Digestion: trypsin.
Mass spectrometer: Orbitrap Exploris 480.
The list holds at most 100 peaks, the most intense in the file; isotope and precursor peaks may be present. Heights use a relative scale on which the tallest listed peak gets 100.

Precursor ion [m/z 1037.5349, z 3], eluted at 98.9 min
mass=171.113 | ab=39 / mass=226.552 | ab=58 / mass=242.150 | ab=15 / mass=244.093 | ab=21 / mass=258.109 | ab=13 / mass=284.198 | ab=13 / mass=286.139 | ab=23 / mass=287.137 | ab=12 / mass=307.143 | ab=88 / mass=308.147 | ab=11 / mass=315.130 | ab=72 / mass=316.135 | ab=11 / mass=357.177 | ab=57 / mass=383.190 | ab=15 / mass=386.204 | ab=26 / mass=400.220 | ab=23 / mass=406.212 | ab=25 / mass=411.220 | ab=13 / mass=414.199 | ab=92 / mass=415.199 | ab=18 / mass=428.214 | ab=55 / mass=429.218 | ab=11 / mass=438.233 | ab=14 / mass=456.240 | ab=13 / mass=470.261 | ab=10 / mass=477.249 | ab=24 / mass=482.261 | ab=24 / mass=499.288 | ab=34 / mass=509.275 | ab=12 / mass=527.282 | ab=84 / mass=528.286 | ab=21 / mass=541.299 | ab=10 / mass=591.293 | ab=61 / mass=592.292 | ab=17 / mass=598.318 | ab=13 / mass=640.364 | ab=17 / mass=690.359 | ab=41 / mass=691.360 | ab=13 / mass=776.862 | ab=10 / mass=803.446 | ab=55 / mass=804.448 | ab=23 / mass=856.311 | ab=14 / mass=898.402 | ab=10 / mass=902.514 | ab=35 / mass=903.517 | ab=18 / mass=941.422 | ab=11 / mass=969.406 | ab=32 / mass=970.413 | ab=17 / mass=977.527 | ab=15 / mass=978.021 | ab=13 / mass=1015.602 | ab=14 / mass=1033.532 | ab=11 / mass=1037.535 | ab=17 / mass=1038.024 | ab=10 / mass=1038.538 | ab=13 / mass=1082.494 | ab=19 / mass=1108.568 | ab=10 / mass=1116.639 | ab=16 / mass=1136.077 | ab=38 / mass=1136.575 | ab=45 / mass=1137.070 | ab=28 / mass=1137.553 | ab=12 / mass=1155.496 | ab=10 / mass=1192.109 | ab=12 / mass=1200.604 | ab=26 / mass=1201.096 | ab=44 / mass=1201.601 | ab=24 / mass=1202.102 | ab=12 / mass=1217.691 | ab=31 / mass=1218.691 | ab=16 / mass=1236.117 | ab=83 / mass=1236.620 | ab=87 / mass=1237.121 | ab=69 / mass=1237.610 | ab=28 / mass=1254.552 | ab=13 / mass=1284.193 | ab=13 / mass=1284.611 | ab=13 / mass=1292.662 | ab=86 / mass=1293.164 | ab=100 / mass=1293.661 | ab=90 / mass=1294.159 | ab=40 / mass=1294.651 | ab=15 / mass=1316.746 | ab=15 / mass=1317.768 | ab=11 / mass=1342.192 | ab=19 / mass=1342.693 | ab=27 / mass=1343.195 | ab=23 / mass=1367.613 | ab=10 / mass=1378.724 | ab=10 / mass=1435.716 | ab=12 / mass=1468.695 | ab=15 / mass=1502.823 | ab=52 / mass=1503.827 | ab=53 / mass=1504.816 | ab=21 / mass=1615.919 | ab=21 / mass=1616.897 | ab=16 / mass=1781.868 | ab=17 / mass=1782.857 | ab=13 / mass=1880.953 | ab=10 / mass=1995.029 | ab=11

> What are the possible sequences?
IGADAVIAEGMESGGHIGEVTTLVLVNAVC[Carbamidomethyl]K (confidence 0.99)

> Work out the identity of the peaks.
| m/z | ion |
|---|---|
| 171.113 | b2 |
| 242.150 | b3 |
| 244.093 | internal GAD |
| 258.109 | internal ADA |
| 284.198 | internal AVI |
| 286.139 | internal DAV |
| 307.143 | y2 |
| 308.147 | y2 isotope |
| 315.130 | internal GADA |
| 316.135 | internal GADA isotope |
| 357.177 | b4 |
| 400.220 | a5 |
| 406.212 | y3 |
| 428.214 | b5 |
| 429.218 | b5 isotope |
| 477.249 | y4 |
| 499.288 | a6 |
| 509.275 | b6-H2O |
| 527.282 | b6 |
| 528.286 | b6 isotope |
| 591.293 | y5 |
| 592.292 | y5 isotope |
| 640.364 | b7 |
| 690.359 | y6 |
| 691.360 | y6 isotope |
| 803.446 | y7 |
| 804.448 | y7 isotope |
| 902.514 | y8 |
| 903.517 | y8 isotope |
| 977.527 | y19++ |
| 978.021 | y19++ isotope |
| 1015.602 | y9 |
| 1033.532 | y20-NH3++ |
| 1037.535 | parent+++ |
| 1116.639 | y10 |
| 1136.077 | y22++ |
| 1136.575 | y22++ isotope |
| 1137.070 | y22++ 2nd isotope |
| 1200.604 | y23++ |
| 1201.096 | y23++ isotope |
| 1201.601 | y23++ 2nd isotope |
| 1202.102 | y23++ 3rd isotope |
| 1217.691 | y11 |
| 1218.691 | y11 isotope |
| 1236.117 | y24++ |
| 1236.620 | y24++ isotope |
| 1237.121 | y24++ 2nd isotope |
| 1292.662 | y25++ |
| 1293.164 | y25++ isotope |
| 1293.661 | y25++ 2nd isotope |
| 1294.159 | y25++ 3rd isotope |
| 1342.192 | y26++ |
| 1342.693 | y26++ isotope |
| 1343.195 | y26++ 2nd isotope |
| 1502.823 | y14 |
| 1503.827 | y14 isotope |
| 1615.919 | y15 |

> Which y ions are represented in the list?
y2, y3, y4, y5, y6, y7, y8, y9, y10, y11, y14, y15, y19, y22, y23, y24, y25 and y26.

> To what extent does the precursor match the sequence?
Theoretical m/z = 1037.5335, thus error = +1.3 ppm.

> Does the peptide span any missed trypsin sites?
Missed sites: 0.